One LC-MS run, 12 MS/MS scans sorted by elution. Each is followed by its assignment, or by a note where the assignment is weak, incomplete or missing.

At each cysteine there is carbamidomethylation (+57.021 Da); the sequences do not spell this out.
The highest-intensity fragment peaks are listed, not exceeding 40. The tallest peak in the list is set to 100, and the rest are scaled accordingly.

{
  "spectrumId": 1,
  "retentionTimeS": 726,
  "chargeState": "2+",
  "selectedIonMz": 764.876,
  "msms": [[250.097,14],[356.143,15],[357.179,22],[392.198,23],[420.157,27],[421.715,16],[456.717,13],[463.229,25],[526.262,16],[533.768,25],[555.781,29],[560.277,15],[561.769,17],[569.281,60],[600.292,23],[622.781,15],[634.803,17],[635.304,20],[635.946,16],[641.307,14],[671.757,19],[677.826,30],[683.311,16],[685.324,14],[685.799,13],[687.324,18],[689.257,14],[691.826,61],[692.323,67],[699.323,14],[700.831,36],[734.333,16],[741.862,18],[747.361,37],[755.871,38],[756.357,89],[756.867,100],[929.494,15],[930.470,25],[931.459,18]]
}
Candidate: RAMVGNNVSHAMNK - 90%
Modifications: none | Neutral mass: 1527.737 Da | Residues whose order the peaks leave open: R1-V8
Interpreted peaks: 392.198 y3 +MNK, 463.229 y4 +A, 600.292 y5 +H, 687.324 y6 +S, 421.715 b8++, 533.768 b10++ +SH, 569.281 b11++ +A, 634.803 b12++ +M, 691.826 b13++ +N, 677.826 y13-H2O++, 456.717 b9-NH3++, 560.277 b11-H2O++, 683.311 b13-NH3++, 755.871 precursor-H2O++, 756.357 precursor-NH3++, 635.304 b12++ isotope, 692.323 b13++ isotope

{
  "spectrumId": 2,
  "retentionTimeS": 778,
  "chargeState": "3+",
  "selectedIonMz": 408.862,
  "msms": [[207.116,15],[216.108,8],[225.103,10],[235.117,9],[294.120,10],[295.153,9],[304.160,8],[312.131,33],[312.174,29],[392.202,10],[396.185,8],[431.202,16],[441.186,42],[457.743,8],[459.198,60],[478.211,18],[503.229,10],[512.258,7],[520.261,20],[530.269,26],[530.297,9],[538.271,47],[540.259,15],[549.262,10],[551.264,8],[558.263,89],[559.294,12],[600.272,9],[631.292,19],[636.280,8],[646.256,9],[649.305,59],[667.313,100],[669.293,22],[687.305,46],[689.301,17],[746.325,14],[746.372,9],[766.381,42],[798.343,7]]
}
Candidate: SHSFVEEPHR - 98%
Modifications: none | Neutral mass: 1223.564 Da | Residues whose order the peaks leave open: S1-S3, E7-P8, H9-R10
Interpreted peaks: 312.174 y2 +HR, 538.271 y4 +EP, 667.313 y5 +E, 766.381 y6 +V, 312.131 b3 +SHS, 459.198 b4 +F, 558.263 b5 +V, 687.305 b6 +E, 295.153 y2-NH3, 392.202 y3-NH3, 520.261 y4-H2O, 649.305 y5-H2O, 294.120 b3-H2O, 441.186 b4-H2O, 540.259 b5-H2O, 669.293 b6-H2O, 798.343 b7-H2O, 431.202 a4, 530.269 a5, 235.117 int(PH)

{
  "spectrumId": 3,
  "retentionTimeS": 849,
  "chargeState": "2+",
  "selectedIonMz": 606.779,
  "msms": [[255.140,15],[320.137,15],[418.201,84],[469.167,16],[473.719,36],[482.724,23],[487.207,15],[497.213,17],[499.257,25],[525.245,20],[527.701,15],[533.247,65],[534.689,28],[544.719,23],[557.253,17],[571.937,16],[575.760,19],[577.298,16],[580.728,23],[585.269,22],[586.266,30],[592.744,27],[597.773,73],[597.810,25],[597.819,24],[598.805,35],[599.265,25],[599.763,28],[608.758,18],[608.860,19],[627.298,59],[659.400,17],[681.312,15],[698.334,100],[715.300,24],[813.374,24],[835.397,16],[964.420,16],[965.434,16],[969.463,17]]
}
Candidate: FTEHAEWHR - 99%
Modifications: none | Neutral mass: 1211.543 Da | Residues whose order the peaks leave open: W7-R9
Interpreted peaks: 627.298 y4, 698.334 y5 +A, 835.397 y6 +H, 418.201 y6++, 964.420 y7 +E, 482.724 y7++, 533.247 y8++ +T, 586.266 b5, 715.300 b6 +E, 681.312 y5-NH3, 473.719 y7-H2O++, 497.213 b4-H2O, 597.773 precursor-H2O++

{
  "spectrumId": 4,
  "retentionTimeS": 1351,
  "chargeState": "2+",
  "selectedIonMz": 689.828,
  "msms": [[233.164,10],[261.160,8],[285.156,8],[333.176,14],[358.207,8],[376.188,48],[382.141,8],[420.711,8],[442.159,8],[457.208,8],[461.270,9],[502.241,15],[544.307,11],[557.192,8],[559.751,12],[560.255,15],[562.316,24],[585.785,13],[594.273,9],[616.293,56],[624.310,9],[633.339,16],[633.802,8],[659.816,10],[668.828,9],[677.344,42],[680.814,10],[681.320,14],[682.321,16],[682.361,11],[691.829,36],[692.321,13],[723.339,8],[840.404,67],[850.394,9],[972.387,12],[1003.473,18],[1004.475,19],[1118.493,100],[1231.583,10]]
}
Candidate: FLDYYDTKGEK - 99%
Modifications: none | Protein: Sulfite reductase (Ferredoxin) (NU08_1104, A0A444W3W2) | Neutral mass: 1377.641 Da | Residues whose order the peaks leave open: G9-K11
Interpreted peaks: 333.176 y3 +GEK, 461.270 y4 +K, 562.316 y5 +T, 677.344 y6 +D, 840.404 y7 +Y, 420.711 y7++, 1003.473 y8 +Y, 502.241 y8++, 1118.493 y9 +D, 559.751 y9++, 1231.583 y10 +L, 616.293 y10++, 261.160 b2 +FL, 376.188 b3 +D, 544.307 y5-H2O, 233.164 a2, 680.814 precursor-H2O++, 681.320 precursor-NH3++, 442.159 int(DYY), 560.255 y9++ isotope, 1004.475 y8 isotope

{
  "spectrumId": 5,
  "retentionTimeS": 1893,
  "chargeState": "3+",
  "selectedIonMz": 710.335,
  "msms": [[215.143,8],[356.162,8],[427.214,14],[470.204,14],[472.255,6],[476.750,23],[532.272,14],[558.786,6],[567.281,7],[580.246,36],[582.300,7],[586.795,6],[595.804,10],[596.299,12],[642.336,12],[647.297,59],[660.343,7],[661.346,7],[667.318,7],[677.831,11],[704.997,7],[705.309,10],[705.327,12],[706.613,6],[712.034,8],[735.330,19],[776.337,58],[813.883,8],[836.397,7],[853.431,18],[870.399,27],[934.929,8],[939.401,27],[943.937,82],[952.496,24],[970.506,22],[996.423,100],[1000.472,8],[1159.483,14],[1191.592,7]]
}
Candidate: ELFNRPNVYGYEDDIER - 99%
Modifications: none | Protein: Glycogen synthase (glgA, A0ABY0LMF5) | Neutral mass: 2127.983 Da | Residues whose order the peaks leave open: N4-R5, P6-V8, D14-R17
Interpreted peaks: 532.272 y4, 647.297 y5 +D, 776.337 y6 +E, 939.401 y7 +Y, 470.204 y7++, 996.423 y8 +G, 1159.483 y9 +Y, 580.246 y9++, 735.330 y12++ +PNV, 870.399 y14++ +NR, 943.937 y15++ +F, 1000.472 y16++ +L, 667.318 y16+++, 660.343 b5, 970.506 b8 +PNV, 595.804 b10++ +YG, 934.929 y15-H2O++, 642.336 b5-H2O, 853.431 b7-H2O, 427.214 b7-H2O++, 952.496 b8-H2O, 476.750 b8-H2O++, 586.795 b10-H2O++

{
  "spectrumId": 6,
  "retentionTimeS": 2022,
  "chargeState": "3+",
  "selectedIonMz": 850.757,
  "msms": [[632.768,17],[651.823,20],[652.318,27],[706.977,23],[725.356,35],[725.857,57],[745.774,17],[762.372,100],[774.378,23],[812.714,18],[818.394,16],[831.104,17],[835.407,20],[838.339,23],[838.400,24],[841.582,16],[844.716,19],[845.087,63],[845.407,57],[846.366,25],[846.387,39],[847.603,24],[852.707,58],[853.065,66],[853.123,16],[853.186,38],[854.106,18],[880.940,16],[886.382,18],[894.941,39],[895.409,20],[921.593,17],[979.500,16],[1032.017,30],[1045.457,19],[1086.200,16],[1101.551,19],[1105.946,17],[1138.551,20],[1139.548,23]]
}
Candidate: VNYGVRPDGTKDFPELPAGFDQK - 60%
Neutral mass: 2549.249 Da
Interpreted peaks: 762.372 y7, 1101.551 y10 +PEL, 651.823 b12++, 725.356 b13++ +F, 838.400 b15++ +PE, 894.941 b16++ +L, 1138.551 b21++, 845.087 precursor-NH3+++, 725.857 b13++ isotope

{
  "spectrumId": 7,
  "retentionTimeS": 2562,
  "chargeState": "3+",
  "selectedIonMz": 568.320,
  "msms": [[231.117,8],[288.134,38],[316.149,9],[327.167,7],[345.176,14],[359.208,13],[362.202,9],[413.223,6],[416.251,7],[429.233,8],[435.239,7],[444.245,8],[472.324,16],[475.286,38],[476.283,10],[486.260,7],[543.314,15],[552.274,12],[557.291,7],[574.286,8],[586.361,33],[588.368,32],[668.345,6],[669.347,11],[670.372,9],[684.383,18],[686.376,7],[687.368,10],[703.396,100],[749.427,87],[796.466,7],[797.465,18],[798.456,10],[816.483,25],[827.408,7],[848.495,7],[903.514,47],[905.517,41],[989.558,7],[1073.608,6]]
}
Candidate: TIASAVSGLSLDILQSK - 99%
Modifications: none | Neutral mass: 1701.938 Da | Residues whose order the peaks leave open: T1-A5, Q15-K17
Interpreted peaks: 362.202 y3 +QSK, 475.286 y4 +L, 588.368 y5 +I, 703.396 y6 +D, 816.483 y7 +L, 903.514 y8 +S, 1073.608 y10 +GL, 444.245 b5, 543.314 b6 +V, 687.368 b8 +SG, 345.176 y3-NH3, 686.376 y6-NH3, 669.347 b8-H2O, 416.251 a5, 316.149 int(SLD), 429.233 int(LSLD)

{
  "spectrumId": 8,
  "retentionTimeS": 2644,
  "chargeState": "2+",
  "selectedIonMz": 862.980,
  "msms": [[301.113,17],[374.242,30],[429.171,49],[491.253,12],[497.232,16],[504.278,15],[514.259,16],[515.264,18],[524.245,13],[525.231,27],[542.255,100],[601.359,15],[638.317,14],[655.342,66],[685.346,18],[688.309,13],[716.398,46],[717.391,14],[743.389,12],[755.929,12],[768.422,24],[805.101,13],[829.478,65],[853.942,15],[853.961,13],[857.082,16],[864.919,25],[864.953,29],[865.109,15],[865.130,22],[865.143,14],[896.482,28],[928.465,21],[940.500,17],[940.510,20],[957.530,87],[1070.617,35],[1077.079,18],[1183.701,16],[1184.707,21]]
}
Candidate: ANDQILLQIDNILNK - 99%
Modifications: none | Neutral mass: 1723.945 Da | Residues whose order the peaks leave open: A1-D3, N11-I12, L13-K15
Interpreted peaks: 374.242 y3 +LNK, 601.359 y5 +NI, 716.398 y6 +D, 829.478 y7 +I, 957.530 y8 +Q, 1070.617 y9 +L, 1183.701 y10 +L, 301.113 b3 +AND, 429.171 b4 +Q, 542.255 b5 +I, 655.342 b6 +L, 768.422 b7 +L, 896.482 b8 +Q, 940.510 y8-NH3, 524.245 b5-H2O, 525.231 b5-NH3, 638.317 b6-NH3, 514.259 a5, 1184.707 y10 isotope

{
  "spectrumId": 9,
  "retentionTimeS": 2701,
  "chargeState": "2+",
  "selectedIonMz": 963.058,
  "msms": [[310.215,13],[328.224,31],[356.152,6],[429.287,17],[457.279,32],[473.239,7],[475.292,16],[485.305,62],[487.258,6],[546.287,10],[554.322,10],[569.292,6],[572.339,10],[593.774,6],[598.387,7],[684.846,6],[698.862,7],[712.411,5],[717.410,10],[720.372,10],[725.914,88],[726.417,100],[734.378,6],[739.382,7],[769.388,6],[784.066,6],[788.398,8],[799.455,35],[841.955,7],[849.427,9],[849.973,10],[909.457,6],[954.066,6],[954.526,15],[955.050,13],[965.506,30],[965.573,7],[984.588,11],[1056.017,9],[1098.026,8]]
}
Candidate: LITFPIEQAISNIPQLK - 90%
Modifications: none | Neutral mass: 1924.101 Da | Residues whose order the peaks leave open: I6-I10, S11-N12, P14-K17
Interpreted peaks: 485.305 y4, 598.387 y5 +I, 799.455 y7 +SN, 725.914 y13++, 849.973 y15++ +TF, 328.224 b3 +LIT, 475.292 b4 +F, 572.339 b5 +P, 965.573 y9-H2O, 717.410 y13-NH3++, 310.215 b3-H2O, 457.279 b4-H2O, 954.066 precursor-H2O++, 726.417 y13++ isotope

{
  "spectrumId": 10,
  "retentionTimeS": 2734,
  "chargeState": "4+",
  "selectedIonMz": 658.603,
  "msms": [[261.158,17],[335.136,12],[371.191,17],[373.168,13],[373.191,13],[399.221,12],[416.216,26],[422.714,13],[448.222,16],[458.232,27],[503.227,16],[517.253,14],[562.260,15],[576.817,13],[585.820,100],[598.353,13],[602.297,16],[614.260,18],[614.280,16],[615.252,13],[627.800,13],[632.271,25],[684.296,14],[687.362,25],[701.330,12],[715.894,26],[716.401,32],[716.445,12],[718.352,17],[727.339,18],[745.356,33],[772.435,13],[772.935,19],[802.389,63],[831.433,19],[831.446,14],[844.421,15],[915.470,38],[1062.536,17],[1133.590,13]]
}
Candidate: GNYNLGVLEQIIFPEIDIDKVNK - 90%
Modifications: none | Neutral mass: 2630.383 Da | Residues whose order the peaks leave open: G1-Y3, N4-L5, G6-V7, E9-Q10, I12-F13, P14-I16, D17-V21, N22-K23
Interpreted peaks: 261.158 y2 +NK, 831.446 y7, 585.820 y10++ +PEI, 715.894 y12++ +IF, 772.435 y13++ +I, 335.136 b3 +GNY, 562.260 b5 +NL, 718.352 b7 +GV, 831.433 b8 +L, 576.817 y10-H2O++, 701.330 b7-NH3, 371.191 int(LEQ), 399.221 int(GVLE), 716.401 y12++ isotope, 772.935 y13++ isotope

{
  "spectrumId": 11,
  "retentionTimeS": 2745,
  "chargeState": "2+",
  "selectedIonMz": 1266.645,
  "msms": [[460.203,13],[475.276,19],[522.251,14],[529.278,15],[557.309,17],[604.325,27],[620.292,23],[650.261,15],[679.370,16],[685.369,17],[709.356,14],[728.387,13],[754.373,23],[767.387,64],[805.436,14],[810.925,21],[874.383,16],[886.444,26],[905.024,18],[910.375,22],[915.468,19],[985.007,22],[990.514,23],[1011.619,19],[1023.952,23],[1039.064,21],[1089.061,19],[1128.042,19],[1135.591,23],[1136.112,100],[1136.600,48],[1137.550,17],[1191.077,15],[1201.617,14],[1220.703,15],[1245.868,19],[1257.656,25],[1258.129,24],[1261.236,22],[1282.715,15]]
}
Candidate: MMPYSDKGNLIAAILFYENTLK - 60%
Neutral mass: 2531.275 Da
Interpreted peaks: 475.276 y4, 604.325 y5 +E, 767.387 y6 +Y, 1282.715 y11, 1135.591 y20++, 910.375 b8, 1128.042 b20-H2O++, 1258.129 precursor-NH3++

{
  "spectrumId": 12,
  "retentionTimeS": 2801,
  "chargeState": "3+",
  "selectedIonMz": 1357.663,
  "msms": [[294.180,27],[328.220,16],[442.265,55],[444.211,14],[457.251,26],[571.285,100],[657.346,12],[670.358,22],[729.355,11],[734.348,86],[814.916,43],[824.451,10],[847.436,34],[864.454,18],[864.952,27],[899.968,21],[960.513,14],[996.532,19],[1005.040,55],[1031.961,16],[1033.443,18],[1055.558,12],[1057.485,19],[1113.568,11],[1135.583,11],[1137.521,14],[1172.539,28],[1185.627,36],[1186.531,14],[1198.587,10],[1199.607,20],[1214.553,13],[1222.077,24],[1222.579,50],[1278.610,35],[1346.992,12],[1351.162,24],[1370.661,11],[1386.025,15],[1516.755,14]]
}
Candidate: TIINPMGSDGAEAISSMGNDTPLAVLSDQPQLLYNYFK - 99%
Modifications: none | Neutral mass: 4069.967 Da | Residues whose order the peaks leave open: T1-I3, P5-M6, G7-A11, A13-I14, S15-M17, G18-D20, P22-L23, L26-D28, P30-Q31, F37-K38
Interpreted peaks: 294.180 y2 +FK, 457.251 y3 +Y, 571.285 y4 +N, 734.348 y5 +Y, 847.436 y6 +L, 960.513 y7 +L, 1185.627 y9 +PQ, 657.346 y10++ +Q, 814.916 y13++ +LSD, 864.454 y14++ +V, 899.968 y15++ +A, 1005.040 y17++ +PL, 1055.558 y18++ +T, 1198.587 y21++ +GND, 1351.162 y24++ +SSM, 328.220 b3 +TII, 442.265 b4 +N, 670.358 b6 +PM, 1057.485 b11, 1186.531 b12 +E, 1370.661 b14 +AI, 996.532 y17-NH3++, 444.211 int(LSDQ), 864.952 y14++ isotope

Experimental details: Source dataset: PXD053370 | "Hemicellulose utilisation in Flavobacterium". The sample is from Flavobacterium sp. F52. Recorded for this sample: strain: DSM2064 (UW101); material: whole cells; medium: minimal A medium with glucose. Proteins were proteolysed with trypsin. Mass spectrometer used: Orbitrap Fusion.